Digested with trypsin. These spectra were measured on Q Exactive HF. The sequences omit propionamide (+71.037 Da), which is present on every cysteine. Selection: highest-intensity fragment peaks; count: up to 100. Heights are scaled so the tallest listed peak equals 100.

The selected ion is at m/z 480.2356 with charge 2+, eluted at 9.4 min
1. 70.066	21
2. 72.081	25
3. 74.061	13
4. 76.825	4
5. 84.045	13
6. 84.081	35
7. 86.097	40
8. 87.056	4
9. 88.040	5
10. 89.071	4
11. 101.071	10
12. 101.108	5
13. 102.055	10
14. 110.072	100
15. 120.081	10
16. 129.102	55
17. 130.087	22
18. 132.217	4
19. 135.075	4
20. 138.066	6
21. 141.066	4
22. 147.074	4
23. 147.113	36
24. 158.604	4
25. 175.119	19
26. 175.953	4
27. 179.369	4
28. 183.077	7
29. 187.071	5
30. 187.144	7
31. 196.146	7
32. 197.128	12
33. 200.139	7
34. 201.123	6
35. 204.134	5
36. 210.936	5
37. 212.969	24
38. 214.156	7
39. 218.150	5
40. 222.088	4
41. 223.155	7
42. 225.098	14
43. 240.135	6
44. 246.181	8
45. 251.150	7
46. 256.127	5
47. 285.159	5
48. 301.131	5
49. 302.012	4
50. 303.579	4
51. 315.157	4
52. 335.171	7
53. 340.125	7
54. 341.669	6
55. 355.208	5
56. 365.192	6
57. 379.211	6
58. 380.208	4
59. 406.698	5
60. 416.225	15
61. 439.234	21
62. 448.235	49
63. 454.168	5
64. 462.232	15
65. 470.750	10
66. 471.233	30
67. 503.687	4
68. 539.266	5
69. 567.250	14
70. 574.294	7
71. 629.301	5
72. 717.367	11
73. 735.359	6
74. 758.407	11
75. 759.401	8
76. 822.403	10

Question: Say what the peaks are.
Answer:
ion	m/z
y(1)	147.113
y(2)	246.181
y(7)	822.403
b(2)	225.098
b(3)	340.125
b(4)	454.168
b(5)	567.250
y(1)-H2O	129.102
y(1)-NH3	130.087
y(6)-H2O	717.367
y(7)-CH4SO	758.407
parent-CH4SO(2+)	448.235
parent-H2O(2+)	471.233
Imm-V	72.081
Imm-K-NH3	84.081
Imm-L/I	86.097
Imm-N	87.056
Imm-D	88.040
Imm-K	101.108
Imm-H	110.072

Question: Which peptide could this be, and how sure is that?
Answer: HSDNIM[Oxidation]VK [99%]

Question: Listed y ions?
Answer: y1, y2 and y7.